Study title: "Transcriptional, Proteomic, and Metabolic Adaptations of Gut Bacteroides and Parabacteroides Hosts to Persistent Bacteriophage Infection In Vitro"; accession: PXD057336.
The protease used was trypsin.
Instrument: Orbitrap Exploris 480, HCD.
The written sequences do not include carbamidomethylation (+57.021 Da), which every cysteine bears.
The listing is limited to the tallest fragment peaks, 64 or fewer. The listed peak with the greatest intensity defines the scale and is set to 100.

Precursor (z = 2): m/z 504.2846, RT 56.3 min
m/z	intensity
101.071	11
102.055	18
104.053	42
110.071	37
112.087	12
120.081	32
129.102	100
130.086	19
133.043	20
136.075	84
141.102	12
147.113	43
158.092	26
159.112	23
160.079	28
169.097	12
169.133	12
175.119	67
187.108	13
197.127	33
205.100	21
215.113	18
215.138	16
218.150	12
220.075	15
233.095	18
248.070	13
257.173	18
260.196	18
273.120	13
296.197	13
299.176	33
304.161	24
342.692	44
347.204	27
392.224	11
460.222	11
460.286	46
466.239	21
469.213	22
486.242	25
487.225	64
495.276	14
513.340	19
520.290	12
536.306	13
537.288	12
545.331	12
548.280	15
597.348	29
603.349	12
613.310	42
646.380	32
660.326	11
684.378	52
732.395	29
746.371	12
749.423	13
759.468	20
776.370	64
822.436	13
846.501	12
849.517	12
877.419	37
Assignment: [-17.0265]-QLVSHLTAR
Match confidence: very strong, 99%
Modified residues: cyclisation to pyroglutamate on the N-terminus; Molecular formula: C44H74N14O13; Error: -1.3 ppm; Intensity explained: 29%; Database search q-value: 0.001; Measured neutral mass: 1006.555 Da; Stretches of unproven order: Q1-L2, T7-A8
Explained peaks: y1 = 175.12, y6 = 684.38, y4 = 460.29, y6^2+ = 342.69, Imm-H = 110.07, a2 = 197.13, y5^2+ = 299.18, y5 = 597.35, y3 = 347.20, y1-17 = 158.09, b5 = 548.28, precursor-18^2+ = 495.28, a3 = 296.20, Imm-R-17 = 112.09, a5 = 520.29, Imm-Q = 101.07, y7^2+ = 392.22